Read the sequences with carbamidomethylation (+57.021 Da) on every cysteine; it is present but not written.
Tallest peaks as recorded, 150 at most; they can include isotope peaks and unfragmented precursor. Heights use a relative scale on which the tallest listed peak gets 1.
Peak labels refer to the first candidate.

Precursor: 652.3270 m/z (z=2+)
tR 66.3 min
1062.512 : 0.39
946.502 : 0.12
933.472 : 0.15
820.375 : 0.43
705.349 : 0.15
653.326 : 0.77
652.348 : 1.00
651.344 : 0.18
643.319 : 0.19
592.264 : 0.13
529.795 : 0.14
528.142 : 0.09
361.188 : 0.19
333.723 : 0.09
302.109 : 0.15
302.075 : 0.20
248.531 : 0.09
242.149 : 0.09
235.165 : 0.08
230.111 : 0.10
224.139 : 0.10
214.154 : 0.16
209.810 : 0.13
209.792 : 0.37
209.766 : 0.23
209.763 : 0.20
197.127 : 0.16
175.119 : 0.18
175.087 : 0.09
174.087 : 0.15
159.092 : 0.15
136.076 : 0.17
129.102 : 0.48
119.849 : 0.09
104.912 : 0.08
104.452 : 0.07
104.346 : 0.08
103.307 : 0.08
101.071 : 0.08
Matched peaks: y1+ (175.119), y5+ (592.264), y6+ (705.349), y7+ (820.375), y8+ (933.472), y9+ (1062.512), b2+ (242.149), b2-H2O+ (224.139), a1+ (101.071), a2+ (214.154), p-H2O++ (643.319)
What it could be:
* QLEIDLNESSR 0.99
Molecular formula: C53H90N16O22
Monoisotopic mass: 1302.6416 Da
Precursor mass error: -1.6 ppm
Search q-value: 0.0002
From protein: DNA mismatch repair protein MutL (mutL, A0A3Q8C934)
Protein's organism: Liquorilactobacillus hordei

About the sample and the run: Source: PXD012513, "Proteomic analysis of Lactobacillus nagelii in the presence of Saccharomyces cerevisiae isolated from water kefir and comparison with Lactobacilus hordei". Recorded for this sample: organism: Liquorilactobacillus hordei; strain: TMW 1.1822; material: whole culture cells; treatment: none (single culture); time: 10 hour; medium: water kefir medium. Proteolytic enzyme: trypsin. Instrument: Q Exactive HF, HCD.